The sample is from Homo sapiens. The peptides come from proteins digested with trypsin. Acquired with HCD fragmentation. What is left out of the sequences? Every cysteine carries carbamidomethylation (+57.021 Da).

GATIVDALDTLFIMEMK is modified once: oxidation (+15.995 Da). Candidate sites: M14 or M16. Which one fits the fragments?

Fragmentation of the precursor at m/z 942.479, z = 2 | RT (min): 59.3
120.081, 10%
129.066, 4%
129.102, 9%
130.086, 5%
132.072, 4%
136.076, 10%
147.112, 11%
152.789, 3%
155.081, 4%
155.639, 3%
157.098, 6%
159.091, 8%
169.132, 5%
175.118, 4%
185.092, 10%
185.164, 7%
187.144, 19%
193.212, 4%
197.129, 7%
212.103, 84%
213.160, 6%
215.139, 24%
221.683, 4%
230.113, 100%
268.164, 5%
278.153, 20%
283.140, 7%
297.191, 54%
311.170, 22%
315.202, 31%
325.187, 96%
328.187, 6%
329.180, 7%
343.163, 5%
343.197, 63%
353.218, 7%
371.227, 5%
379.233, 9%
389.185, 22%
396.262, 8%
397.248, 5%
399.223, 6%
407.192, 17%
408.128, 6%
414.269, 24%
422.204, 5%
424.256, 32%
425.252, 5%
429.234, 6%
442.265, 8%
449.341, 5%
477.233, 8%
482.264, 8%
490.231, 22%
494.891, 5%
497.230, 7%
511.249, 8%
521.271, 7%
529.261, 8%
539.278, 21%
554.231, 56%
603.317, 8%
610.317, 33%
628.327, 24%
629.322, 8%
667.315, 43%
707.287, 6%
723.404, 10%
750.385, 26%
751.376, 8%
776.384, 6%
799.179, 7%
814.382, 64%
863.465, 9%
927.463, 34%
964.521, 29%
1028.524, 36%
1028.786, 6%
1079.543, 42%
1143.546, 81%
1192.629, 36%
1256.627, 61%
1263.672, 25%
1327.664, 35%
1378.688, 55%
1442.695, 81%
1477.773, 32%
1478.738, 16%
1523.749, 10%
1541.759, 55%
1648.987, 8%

The answer is M14, corresponding to GATIVDALDTLFIM[+15.9949]EMK. M14 fits y2 at 278.153 and y3 at 407.192; the alternative, M16, fails to.

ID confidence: confident, 99%
Assignments:
| m/z | ion |
|---|---|
| 230.113 | b3 |
| 325.187 | b4-H2O |
| 212.103 | b3-H2O |
| 1143.546 | y9 |
| 1442.695 | y12 |
| 814.382 | y6 |
| 343.197 | b4 |
| 1256.627 | y10 |
| 554.231 | y4 |
| 1378.688 | y12-CH4SO |
| 1541.759 | y13 |
| 667.315 | y5 |
| 1079.543 | y9-CH4SO |
| 1028.524 | y8 |
| 1192.629 | y10-CH4SO |
| 1327.664 | y11 |
| 927.463 | y7 |
| 610.317 | b7-H2O |
| 424.256 | b5-H2O |
| 315.202 | a4 |
| 964.521 | y8-CH4SO |
| 750.385 | y6-CH4SO |
| 1263.672 | y11-CH4SO |
| 215.139 | int TI |
| 628.327 | b7 |
| 414.269 | a5 |
| 389.185 | y3-H2O |
| 490.231 | y4-CH4SO |
| 539.278 | b6-H2O |
| 278.153 | y2 |
| 187.144 | int TI-CO |
| 407.192 | y3 |
| 147.112 | y1 |
| 120.081 | imm F |
| 723.404 | b8-H2O |
| 1523.749 | y13-H2O |
| 863.465 | y7-CH4SO |
| 129.102 | y1-H2O |
| 603.317 | y5-CH4SO |
| 442.265 | b5 |
| 477.233 | int DTLF |
| 197.129 | int TI-H2O |
| 185.164 | int IV-CO |
| 429.234 | int TIVD |
| 213.160 | int IV |
| 328.187 | int IVD |
| 399.223 | int IVDA |
| 408.128 | int M[+15.9949]EM |
| 130.086 | y1-NH3 |
| 129.066 | b2 |